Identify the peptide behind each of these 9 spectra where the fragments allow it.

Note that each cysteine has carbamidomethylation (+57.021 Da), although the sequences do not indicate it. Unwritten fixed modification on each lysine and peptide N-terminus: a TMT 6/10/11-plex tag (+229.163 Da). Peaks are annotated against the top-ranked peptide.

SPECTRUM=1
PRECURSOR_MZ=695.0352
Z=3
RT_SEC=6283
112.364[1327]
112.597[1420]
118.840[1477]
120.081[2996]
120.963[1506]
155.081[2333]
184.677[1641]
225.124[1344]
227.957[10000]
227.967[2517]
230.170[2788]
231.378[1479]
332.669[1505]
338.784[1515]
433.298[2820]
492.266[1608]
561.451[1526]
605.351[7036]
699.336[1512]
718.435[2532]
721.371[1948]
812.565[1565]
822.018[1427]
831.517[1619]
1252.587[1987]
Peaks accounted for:
1252.587: y10
605.351: b3 +LFD
718.435: b4 +I
831.517: b5 +I
120.081: immonium F
230.170: whole tag
Peptide: LFDIIPGLDYCQIMR
Probability correct: 0.60
Could also be: something else (0.40)

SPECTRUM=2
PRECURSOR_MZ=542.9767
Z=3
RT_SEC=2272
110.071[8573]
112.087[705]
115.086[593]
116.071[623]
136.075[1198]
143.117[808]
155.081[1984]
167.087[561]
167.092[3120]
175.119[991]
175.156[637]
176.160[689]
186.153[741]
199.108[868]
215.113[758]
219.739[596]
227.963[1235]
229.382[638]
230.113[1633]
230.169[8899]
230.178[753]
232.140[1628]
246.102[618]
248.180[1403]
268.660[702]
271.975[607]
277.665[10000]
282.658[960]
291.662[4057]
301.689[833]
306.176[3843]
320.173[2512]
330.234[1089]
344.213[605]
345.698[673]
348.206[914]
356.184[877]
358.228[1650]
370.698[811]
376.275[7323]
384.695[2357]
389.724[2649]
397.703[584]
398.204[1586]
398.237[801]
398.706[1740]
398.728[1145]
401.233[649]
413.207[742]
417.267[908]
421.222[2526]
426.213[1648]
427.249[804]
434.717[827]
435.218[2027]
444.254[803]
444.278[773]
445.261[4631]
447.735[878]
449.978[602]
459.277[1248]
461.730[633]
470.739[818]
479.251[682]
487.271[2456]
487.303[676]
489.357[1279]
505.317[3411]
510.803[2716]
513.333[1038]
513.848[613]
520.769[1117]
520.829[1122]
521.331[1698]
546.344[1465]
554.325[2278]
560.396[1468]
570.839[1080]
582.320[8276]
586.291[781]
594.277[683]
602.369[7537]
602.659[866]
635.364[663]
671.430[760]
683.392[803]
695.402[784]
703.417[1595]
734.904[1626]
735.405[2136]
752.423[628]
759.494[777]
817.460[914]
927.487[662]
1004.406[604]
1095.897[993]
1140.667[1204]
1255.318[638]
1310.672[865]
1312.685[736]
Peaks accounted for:
376.275: y1 +K
505.317: y2 +E
602.369: y3 +P
301.689: y3++
703.417: y4 +T
358.228: b1 +Q
445.261: b2 +S
582.320: b3 +H
291.662: b3++
695.402: b4 +I
348.206: b4++
398.728: b5++ +T
487.303: y2-H2O
427.249: b2-H2O
282.658: b3-H2O++
389.724: b5-H2O++
330.234: a1
417.267: a2
554.325: a3
110.071: immonium H
230.169: whole tag
Peptide: QSHITQTPEK
Probability correct: 0.99
Could also be: none close
Precursor mass error: -3.7 ppm
Residues whose order the peaks leave open: none

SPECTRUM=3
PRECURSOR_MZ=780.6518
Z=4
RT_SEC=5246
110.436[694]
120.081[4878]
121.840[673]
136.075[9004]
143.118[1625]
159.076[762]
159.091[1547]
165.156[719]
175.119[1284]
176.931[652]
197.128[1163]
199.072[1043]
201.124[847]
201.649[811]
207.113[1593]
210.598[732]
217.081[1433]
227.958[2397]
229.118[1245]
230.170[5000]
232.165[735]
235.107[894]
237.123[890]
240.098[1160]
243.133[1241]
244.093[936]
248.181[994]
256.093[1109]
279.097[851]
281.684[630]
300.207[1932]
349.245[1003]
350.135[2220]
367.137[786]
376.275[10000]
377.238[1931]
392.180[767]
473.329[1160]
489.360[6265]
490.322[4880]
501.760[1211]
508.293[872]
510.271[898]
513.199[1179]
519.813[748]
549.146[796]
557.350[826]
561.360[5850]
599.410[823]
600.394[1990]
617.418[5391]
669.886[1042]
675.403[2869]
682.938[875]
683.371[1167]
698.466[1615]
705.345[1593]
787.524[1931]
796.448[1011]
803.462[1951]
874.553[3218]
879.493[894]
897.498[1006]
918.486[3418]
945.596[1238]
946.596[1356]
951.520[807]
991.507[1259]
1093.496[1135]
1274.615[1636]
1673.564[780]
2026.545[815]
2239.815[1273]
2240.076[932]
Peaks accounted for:
376.275: y1 +K
489.360: y2 +I
617.418: y3 +Q
787.524: y5 +GI
874.553: y6 +S
945.596: y7 +A
377.238: b1 +F
490.322: b2 +L
561.360: b3 +A
675.403: b4 +N
803.462: b5 +Q
918.486: b6 +D
599.410: y3-H2O
600.394: y3-NH3
1274.615: b10-H2O
349.245: a1
159.076: int(GT)
199.072: int(DT-H2O)
201.124: int(DI-CO)
207.113: int(YA-CO)
217.081: int(DT)
229.118: int(DI)
235.107: int(YA)
243.133: int(IE)
244.093: int(QD)
279.097: int(YD)
350.135: int(AYD)
392.180: int(YDI)
513.199: int(YAYD)
120.081: immonium F
136.075: immonium Y
230.170: whole tag
946.596: y7 isotope
Peptide: FLANQDTDGTYAYDIEQASGIQIK
Probability correct: 0.99
Could also be: none close
Precursor mass error: -2.7 ppm
Residues whose order the peaks leave open: T7-Q17, G20-I21

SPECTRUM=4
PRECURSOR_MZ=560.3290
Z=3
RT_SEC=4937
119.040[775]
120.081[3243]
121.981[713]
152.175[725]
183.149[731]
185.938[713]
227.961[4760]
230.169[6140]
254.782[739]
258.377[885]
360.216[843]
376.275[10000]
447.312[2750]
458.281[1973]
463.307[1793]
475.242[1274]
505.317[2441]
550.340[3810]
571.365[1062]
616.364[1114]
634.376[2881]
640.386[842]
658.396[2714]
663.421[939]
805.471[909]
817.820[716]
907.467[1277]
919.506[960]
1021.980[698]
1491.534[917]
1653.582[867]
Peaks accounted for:
376.275: y1 +K
463.307: y2 +S
550.340: y3 +S
663.421: y4 +L
458.281: b2 +ID
571.365: b3 +L
658.396: b4 +S
805.471: b5 +F
919.506: b6 +N
640.386: b4-H2O
120.081: immonium F
230.169: whole tag
Peptide: IDLSFNPLSSK
Probability correct: 0.99
Could also be: none close
Precursor mass error: -3.3 ppm
Residues whose order the peaks leave open: I1-D2

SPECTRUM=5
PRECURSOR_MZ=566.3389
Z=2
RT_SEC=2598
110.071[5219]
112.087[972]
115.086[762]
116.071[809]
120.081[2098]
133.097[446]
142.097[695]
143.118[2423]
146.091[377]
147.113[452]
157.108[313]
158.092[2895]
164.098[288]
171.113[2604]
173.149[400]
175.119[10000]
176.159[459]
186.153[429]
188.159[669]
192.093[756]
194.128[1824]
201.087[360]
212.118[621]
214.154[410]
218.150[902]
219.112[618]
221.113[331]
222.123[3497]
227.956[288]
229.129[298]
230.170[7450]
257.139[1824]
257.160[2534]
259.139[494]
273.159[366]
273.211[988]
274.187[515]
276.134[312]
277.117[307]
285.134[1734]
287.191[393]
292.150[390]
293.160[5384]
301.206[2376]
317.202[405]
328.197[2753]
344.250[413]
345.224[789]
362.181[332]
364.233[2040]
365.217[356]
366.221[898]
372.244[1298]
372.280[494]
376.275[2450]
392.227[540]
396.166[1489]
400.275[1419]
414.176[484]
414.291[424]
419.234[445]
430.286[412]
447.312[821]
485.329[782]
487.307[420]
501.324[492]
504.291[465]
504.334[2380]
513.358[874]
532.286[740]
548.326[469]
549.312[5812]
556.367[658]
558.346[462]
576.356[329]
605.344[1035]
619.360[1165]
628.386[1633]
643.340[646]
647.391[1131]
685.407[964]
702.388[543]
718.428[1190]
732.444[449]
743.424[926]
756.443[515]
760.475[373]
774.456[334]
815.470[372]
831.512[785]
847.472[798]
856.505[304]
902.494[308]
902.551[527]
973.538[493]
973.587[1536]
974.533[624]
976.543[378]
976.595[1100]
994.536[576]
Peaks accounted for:
175.119: y1 +R
702.388: y7
815.470: y8 +L
317.202: b1 +S
430.286: b2 +L
501.324: b3 +A
558.346: b4 +G
743.424: b6 +QG
856.505: b7 +L
157.108: y1-H2O
158.092: y1-NH3
259.139: y2-NH3
112.087: immonium R-NH3
230.170: whole tag
Peptide: SLAGQGLTR
Probability correct: 0.90
Could also be: none close
Precursor mass error: +1.9 ppm
Organism: Drosophila melanogaster
Residues whose order the peaks leave open: Q5-G6

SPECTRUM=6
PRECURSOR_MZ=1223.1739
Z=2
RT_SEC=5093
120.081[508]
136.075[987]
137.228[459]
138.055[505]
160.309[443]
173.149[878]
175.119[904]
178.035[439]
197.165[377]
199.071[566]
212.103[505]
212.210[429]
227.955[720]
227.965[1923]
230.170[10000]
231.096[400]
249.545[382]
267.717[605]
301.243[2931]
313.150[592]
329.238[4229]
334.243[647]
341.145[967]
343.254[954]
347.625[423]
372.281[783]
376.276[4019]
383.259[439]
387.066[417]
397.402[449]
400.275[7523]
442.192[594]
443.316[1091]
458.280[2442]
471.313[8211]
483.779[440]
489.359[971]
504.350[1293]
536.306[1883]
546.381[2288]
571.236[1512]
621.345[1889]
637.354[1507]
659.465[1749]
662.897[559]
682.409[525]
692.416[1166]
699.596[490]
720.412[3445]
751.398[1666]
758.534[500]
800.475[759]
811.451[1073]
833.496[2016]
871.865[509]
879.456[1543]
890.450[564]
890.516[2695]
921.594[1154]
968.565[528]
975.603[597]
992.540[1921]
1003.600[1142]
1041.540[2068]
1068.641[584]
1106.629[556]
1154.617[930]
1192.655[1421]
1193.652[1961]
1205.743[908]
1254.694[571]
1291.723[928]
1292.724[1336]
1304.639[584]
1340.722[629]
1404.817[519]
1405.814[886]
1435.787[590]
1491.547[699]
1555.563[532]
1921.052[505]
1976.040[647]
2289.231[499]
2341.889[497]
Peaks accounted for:
376.276: y1 +K
536.306: y2 +C
637.354: y3 +T
751.398: y4 +N
879.456: y5 +Q
992.540: y6 +L
1192.655: y8 +SI
1291.723: y9 +V
1404.817: y10 +I
329.238: b1 +V
400.275: b2 +A
471.313: b3 +A
682.409: b5 +PN
811.451: b6 +E
1041.540: b8 +TE
1154.617: b9 +I
1340.722: b11 +VS
1435.787: b12-H2O
301.243: a1
372.281: a2
443.316: a3
212.103: int(PN)
231.096: int(ET)
341.145: int(PNE)
442.192: int(PNET)
571.236: int(PNETE)
230.170: whole tag
1193.652: y8 isotope
1292.724: y9 isotope
1405.814: y10 isotope
Peptide: VAAPNETEIVSILQNTCK
Probability correct: 0.99
Could also be: none close
Precursor mass error: -0.7 ppm
Organism: Drosophila melanogaster
Residues whose order the peaks leave open: P4-N5, T7-E8

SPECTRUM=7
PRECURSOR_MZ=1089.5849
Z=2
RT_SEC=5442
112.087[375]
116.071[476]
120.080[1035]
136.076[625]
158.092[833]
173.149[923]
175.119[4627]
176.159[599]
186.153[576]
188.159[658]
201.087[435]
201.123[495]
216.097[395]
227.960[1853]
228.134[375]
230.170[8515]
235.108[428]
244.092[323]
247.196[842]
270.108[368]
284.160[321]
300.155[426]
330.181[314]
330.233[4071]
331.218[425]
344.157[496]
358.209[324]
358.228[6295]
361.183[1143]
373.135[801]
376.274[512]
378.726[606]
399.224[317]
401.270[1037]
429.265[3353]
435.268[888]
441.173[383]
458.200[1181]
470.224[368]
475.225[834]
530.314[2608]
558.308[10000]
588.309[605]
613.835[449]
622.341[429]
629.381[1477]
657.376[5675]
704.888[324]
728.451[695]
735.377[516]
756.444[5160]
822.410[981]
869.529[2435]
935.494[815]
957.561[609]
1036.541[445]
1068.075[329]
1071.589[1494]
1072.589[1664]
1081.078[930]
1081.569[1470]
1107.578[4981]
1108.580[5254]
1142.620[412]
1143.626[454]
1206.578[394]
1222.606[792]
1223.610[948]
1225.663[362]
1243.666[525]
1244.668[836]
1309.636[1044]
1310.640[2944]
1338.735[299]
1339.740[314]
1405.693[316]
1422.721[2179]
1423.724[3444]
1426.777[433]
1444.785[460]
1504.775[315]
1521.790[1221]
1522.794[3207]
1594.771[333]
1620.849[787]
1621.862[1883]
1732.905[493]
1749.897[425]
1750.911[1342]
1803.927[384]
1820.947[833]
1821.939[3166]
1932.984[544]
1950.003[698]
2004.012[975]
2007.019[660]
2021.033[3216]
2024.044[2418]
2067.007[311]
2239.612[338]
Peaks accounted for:
175.119: y1 +R
361.183: y3 +GE
475.225: y4 +N
588.309: y5 +I
735.377: y6 +F
822.410: y7 +S
935.494: y8 +L
1036.541: y9 +T
1107.578: y10 +A
1222.606: y11 +D
1309.636: y12 +S
1422.721: y13 +L
1521.790: y14 +V
1620.849: y15 +V
1749.897: y16 +E
1820.947: y17 +A
358.228: b1 +Q
429.265: b2 +A
558.308: b3 +E
657.376: b4 +V
756.444: b5 +V
869.529: b6 +L
1071.589: b8 +SD
1142.620: b9 +A
1243.666: b10 +T
158.092: y1-NH3
344.157: y3-NH3
458.200: y4-NH3
1405.693: y13-NH3
1504.775: y14-NH3
1225.663: b10-H2O
1338.735: b11-H2O
1339.740: b11-NH3
330.233: a1
401.270: a2
530.314: a3
629.381: a4
728.451: a5
1081.078: p-NH3++
201.087: int(AE)
201.123: int(LS)
228.134: int(IN)
235.108: int(SF)
300.155: int(AEV)
399.224: int(AEVV)
112.087: immonium R-NH3
120.080: immonium F
230.170: whole tag
1072.589: b8 isotope
1108.580: y10 isotope
1143.626: b9 isotope
1223.610: y11 isotope
1423.724: y13 isotope
Peptide: QAEVVLSDATLSFINGER
Probability correct: 0.99
Could also be: none close
Precursor mass error: +1.0 ppm
Residues whose order the peaks leave open: G16-E17

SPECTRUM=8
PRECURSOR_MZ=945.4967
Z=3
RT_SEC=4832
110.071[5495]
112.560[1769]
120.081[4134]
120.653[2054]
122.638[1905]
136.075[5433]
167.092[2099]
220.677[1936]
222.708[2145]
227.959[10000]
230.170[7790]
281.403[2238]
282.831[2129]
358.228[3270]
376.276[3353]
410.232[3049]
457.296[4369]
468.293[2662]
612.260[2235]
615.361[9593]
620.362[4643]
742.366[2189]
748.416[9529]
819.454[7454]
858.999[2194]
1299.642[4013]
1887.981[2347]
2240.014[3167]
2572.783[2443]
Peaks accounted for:
468.293: y4
615.361: y5 +F
1299.642: y11
358.228: b1 +Q
457.296: b2 +V
620.362: b3 +Y
748.416: b4 +Q
819.454: b5 +A
120.081: immonium F
136.075: immonium Y
230.170: whole tag
Peptide: QVYQAPPPPTNISFTYADFPPVR
Probability correct: 0.90
Could also be: none close
Precursor mass error: +1.4 ppm
Residues whose order the peaks leave open: P6-I12, S13-D18, P20-R23

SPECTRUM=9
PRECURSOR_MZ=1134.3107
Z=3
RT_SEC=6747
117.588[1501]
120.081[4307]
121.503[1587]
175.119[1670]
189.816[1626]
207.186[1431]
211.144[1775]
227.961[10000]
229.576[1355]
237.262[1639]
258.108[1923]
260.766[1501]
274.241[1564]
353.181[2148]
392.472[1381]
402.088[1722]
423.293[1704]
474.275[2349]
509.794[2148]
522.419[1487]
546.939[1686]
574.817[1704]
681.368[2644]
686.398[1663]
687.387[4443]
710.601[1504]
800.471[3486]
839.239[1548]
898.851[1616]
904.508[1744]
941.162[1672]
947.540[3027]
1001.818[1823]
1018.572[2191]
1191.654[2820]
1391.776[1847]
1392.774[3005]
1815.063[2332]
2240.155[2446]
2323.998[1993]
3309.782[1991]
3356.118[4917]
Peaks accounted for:
175.119: y1 +R
904.508: y8
1191.654: y11 +SSI
1391.776: y13 +SI
687.387: b5
800.471: b6 +I
947.540: b7 +F
1018.572: b8 +A
423.293: int(PLLV)
120.081: immonium F
1392.774: y13 isotope
Peptide: GAITDIFAENVVQPLLVSISSITLATETIR
Probability correct: 0.90
Could also be: none close
Precursor mass error: +1.0 ppm
Organism: Drosophila melanogaster
Residues whose order the peaks leave open: G1-D5, E9-V17, S18-I19, S20-I22, T23-I29

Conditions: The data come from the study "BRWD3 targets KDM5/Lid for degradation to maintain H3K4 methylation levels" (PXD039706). Sample origin: Drosophila melanogaster. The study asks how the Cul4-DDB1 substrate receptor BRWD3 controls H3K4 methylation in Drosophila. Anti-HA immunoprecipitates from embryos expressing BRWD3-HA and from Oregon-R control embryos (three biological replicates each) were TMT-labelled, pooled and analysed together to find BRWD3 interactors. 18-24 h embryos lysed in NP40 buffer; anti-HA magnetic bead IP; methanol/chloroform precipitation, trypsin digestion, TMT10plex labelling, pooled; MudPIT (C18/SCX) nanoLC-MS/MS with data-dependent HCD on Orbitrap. Experimental condition: material: embryos; time: 18-24 h after egg laying; extract: anti-HA immunoprecipitation; mixed conditions: BRWD3-HA IP and Oregon-R control IP, 3 replicates each. Protease used: trypsin. The spectra come from Orbitrap Fusion, and fragmentation was by HCD.